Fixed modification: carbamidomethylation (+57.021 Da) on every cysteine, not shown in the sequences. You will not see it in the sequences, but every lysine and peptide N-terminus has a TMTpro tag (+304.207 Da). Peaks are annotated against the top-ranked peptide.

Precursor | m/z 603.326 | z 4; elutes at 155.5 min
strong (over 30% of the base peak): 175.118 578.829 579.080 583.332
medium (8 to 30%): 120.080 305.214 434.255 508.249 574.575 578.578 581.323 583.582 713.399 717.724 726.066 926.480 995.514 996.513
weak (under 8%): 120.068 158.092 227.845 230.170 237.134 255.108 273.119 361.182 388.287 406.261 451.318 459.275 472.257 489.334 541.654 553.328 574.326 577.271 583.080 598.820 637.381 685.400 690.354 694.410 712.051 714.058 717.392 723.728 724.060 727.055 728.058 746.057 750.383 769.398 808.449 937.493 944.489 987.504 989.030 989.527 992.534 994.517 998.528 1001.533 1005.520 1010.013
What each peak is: 175.118 (y1) | 361.182 (y3) | 508.249 (y4) | 434.255 (b1) | 581.323 (b2) | 694.410 (b3) | 808.449 (b4) | 937.493 (b5) | 685.400 (b6 2+) | 541.654 (b8 3+) | 746.057 (b13 3+) | 158.092 (y1-NH3) | 273.119 (y2-NH3) | 577.271 (y5-H3PO4) | 690.354 (y6-H3PO4) | 472.257 (y8-H3PO4 2+) | 406.261 (a1) | 553.328 (a2) | 578.829 (precursor-H3PO4 4+) | 598.820 (precursor-H2O 4+) | 120.080 (Imm-F) | 305.214 (cleaved tag) | 579.080 (precursor-H3PO4 4+ isotope)
Interpretation: EFLNEKPRLS[+79.9663]FADR 0.99
Modified residues: phosphorylation on S10; Molecular formula: C93[13C]14H171N24[15N]4O32P; Calculated monoisotopic mass: 2409.2703 Da; Matched intensity: 54%; Backbone bonds with an ion: 10 of 13; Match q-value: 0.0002; Organism: Homo sapiens; Neutral mass: 2409.275 Da

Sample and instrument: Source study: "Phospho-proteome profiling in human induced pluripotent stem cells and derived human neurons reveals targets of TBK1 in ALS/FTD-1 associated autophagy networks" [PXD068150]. The sample material stems from Homo sapiens. The sample: method: TMTpro 18-plex, Orbitrap HCD MS2. The protease here was trypsin. Spectra were acquired by HCD fragmentation.